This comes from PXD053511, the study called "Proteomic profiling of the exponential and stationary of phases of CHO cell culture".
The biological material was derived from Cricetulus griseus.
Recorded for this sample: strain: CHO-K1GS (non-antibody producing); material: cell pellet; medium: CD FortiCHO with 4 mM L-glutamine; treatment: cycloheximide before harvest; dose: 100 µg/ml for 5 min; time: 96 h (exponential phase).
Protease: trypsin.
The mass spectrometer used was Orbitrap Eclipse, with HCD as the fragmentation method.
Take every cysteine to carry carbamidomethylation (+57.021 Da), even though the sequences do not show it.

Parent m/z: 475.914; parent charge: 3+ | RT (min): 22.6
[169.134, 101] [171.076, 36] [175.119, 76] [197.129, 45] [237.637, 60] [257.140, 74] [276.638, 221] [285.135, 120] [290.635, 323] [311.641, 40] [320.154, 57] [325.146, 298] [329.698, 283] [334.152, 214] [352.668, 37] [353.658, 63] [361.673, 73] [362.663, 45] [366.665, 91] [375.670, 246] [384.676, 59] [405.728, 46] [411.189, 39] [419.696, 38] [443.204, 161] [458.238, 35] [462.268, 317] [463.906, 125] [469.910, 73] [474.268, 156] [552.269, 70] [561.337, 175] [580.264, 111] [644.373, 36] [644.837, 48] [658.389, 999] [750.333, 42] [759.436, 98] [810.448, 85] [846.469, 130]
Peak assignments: 658.389 y6, 290.635 b5(2+), 462.268 y4, 325.146 b6-H2O(2+), 329.698 y6(2+), 375.670 b7-H2O(2+), 334.152 b6(2+), 561.337 y5, 443.204 b4, 846.469 y8, 285.135 b2, 580.264 b5, 169.134 PV-CO internal, 759.436 y7, 175.119 y1, 257.140 a2, 469.910 prec-H2O(3+), 552.269 a5, 384.676 b7(2+), 644.837 y12(2+), 197.129 PV internal, 750.333 b7-H2O
Call: HFTGHSTPVSSLR
How sure: 99%
Modified residues: none
Chemical formula: C62H96N20O19
Bond coverage: 9 of 12
Precursor neutral mass: 1424.720 Da
Order taken from the database: T3-G4, S10-L12